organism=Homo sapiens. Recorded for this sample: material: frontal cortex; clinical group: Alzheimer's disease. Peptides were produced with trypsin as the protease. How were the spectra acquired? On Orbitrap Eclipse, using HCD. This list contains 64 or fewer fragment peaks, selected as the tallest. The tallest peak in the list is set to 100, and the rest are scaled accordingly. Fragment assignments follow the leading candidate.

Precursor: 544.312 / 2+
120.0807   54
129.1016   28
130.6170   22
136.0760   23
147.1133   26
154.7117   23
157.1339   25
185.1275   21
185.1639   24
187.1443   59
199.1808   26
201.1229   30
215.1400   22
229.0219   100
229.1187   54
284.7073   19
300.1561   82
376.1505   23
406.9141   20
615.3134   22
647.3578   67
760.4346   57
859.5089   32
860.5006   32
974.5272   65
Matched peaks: y1 +K 147.1133, y6 647.3578, y7 +L 760.4346, y8 +V 859.5089, y9 +D 974.5272, b2 +ID 229.1187, y1-H2O 129.1016, a2 201.1229
Best candidate: IDVLC[+57.0215]GIGIK
Confidence in the match: confident
Modifications: carbamidomethylation on C5
Chemical formula: C48H86N12O14S
Calculated mass: 1086.6107 Da
Matched intensity: 38%
Protein's organism: Homo sapiens
Order not fixed by the main ion series: C5-I9